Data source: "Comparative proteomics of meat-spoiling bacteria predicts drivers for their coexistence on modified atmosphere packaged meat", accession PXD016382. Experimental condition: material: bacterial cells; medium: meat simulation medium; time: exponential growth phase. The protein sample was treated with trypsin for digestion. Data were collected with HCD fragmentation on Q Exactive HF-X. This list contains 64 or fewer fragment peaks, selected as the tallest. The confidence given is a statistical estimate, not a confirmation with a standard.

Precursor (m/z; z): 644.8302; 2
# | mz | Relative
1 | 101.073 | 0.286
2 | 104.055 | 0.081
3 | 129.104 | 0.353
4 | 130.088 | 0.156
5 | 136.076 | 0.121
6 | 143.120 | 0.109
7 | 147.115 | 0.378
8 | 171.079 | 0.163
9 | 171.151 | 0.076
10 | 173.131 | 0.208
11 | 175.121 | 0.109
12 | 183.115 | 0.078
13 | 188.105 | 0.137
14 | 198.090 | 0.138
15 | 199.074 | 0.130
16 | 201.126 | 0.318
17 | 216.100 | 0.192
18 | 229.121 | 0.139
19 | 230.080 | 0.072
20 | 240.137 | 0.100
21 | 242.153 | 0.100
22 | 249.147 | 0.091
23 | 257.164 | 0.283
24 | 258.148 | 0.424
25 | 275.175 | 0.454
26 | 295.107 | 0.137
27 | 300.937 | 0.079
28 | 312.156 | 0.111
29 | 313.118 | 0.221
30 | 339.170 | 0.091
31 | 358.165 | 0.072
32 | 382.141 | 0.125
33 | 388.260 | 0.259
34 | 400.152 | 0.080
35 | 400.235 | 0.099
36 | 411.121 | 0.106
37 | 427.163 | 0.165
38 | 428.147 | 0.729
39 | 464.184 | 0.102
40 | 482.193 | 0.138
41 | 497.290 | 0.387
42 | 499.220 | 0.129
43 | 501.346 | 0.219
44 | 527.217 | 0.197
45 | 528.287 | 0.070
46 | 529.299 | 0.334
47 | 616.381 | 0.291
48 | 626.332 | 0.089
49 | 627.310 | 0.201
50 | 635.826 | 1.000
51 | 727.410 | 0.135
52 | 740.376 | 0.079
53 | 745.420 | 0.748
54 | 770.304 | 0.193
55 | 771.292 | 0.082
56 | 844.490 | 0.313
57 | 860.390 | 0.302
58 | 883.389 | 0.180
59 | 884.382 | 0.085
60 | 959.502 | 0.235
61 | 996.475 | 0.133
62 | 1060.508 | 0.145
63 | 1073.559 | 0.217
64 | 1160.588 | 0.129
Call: QSNDVEDLIQK
Confidence: 99%
Theoretical neutral mass: 1287.6307 Da
Share of listed intensity explained: 68%
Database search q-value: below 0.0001
Measured neutral mass: 1287.646 Da
Order taken from the database: N3-D4
Fragment assignments:
101.073: a1
129.104: y1-H2O
130.088: y1-NH3
147.115: y1
188.105: a2
198.090: b2-H2O
199.074: b2-NH3
201.126: internal VE-CO
216.100: b2
229.121: internal VE
230.080: internal ND
242.153: internal IQ
257.164: y2-H2O
258.148: y2-NH3
275.175: y2
313.118: b3-NH3
358.165: internal EDL
388.260: y3
427.163: b4-H2O
428.147: b4-NH3
501.346: y4
527.217: b5-NH3
616.381: y5
635.826: precursor-H2O++
727.410: y6-H2O
745.420: y6
770.304: b7-H2O
771.292: b7-NH3
844.490: y7
883.389: b8-H2O
884.382: b8-NH3
996.475: b9-H2O
1073.559: y9
1160.588: y10